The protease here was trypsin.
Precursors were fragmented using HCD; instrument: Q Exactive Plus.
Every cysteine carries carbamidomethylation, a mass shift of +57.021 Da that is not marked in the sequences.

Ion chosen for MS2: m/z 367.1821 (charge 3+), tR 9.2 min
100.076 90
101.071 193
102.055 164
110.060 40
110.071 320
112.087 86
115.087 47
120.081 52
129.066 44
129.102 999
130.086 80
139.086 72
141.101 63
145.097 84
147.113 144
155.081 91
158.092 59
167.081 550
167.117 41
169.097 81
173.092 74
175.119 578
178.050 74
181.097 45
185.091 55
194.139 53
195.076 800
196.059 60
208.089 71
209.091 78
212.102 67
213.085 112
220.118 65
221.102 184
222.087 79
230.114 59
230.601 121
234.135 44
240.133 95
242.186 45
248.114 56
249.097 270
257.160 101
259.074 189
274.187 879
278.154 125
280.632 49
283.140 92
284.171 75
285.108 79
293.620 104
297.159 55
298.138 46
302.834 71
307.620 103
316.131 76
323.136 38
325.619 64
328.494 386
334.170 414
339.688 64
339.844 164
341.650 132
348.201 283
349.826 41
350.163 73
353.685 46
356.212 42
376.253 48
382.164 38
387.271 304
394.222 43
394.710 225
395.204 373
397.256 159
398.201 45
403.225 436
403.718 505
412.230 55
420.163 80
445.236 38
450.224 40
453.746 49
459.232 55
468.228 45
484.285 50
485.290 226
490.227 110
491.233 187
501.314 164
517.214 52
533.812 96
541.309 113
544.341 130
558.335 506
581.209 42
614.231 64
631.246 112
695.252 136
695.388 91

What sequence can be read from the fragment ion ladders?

Neutral precursor mass: 1098.524 Da, from m/z 367.1821 at charge 3+.

From the C-terminus, the y series, with water plus one proton (19.018) as its origin:
y1 175.119: +156.101 = R
y2 274.187: +99.068 = V
y3 387.271: +113.084 = L/I
y4 501.314: +114.043 = N
y5 558.335: +57.021 = G
y6 695.388: +137.053 = H
Beyond the last y ion, up to the whole peptide (MH+): 404.14 = an unresolved gap

The steps fix {404.14}HGNLVR, where a mass stands for residues that they leave open. Mass does not tell L from I, so L stands for either.

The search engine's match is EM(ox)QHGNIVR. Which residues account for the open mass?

404.14 Da is EM(ox)Q, whose residues add up to 404.137.
Total: 1098.524 Da calculated, 1098.524 Da from the precursor.

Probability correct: 0.99
Annotated peaks:
101.07  Q immonium
102.06  a1
110.07  H immonium
112.09  R-NH3 immonium
158.09  y1-NH3
175.12  y1
194.14  y3 2+
213.09  b2-CH4SO
257.16  y2-NH3
259.07  b2-H2O
274.19  y2
339.69  y6-NH3 2+
348.20  y6 2+
387.27  y3
403.72  y7-NH3 2+
412.23  y7 2+
484.29  y4-NH3
501.31  y4
541.31  y5-NH3
558.34  y5
581.21  b5-H2O
695.25  b6-H2O
695.39  y6